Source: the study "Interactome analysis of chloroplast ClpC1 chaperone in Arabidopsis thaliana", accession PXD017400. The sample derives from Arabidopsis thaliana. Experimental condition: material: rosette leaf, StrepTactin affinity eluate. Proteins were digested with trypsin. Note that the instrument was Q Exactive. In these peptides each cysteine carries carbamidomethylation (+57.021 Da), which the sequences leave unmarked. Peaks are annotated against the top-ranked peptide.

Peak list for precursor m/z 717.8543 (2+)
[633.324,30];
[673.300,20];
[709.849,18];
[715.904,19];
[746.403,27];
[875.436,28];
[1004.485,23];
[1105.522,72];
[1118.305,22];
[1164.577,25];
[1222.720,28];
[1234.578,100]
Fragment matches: 633.324 -> y5 | 746.403 -> y6 | 875.436 -> y7 | 1004.485 -> y8 | 1105.522 -> y9 | 1234.578 -> y10
Best candidate: TVETEELTVEER
Match confidence: very high
Molecular formula: C59H99N15O26; Intensity explained: 68%; Bonds covered: 6 of 11; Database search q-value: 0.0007; Neutral mass: 1433.694 Da; Stretches of unproven order: T1-V2, T8-R12